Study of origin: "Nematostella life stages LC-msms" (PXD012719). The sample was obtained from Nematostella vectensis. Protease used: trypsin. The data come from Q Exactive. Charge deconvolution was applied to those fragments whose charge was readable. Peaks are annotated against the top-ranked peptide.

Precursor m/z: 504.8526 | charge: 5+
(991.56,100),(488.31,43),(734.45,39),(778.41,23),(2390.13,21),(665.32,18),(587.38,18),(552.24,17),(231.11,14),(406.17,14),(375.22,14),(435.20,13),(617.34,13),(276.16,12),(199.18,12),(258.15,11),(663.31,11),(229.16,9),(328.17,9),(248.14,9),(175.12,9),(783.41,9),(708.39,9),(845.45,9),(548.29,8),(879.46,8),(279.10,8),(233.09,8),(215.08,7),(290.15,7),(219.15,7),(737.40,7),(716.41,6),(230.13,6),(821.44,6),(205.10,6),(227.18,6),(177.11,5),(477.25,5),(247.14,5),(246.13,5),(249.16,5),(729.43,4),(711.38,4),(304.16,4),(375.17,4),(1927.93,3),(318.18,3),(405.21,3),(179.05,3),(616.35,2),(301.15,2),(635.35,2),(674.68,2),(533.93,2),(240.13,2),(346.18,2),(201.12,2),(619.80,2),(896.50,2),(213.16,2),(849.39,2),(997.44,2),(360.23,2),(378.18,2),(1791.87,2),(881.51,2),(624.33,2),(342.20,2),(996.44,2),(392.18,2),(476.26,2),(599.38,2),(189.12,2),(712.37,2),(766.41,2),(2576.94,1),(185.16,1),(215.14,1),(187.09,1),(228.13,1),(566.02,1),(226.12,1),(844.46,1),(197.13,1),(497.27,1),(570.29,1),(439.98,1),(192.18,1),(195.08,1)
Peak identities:
y1	175.12
y2	304.16
y3	435.20
y4	548.29
y5	663.31
y6	849.39
y9++	619.80
y18-NH3	2390.13
Candidates: {"LQEEFKEQHLNKFWDIMER": 0.90}
PTMs: none | Error: -0.0 ppm | Share of listed intensity explained: 11% | Cleavages seen: 7 of 18 | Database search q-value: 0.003 | Protein match: glutathione transferase (NEMVEDRAFT_v1g236609, A7RT47) | Residues: 119-137 | Protein's organism: Nematostella vectensis | Measured neutral mass: 2519.227 Da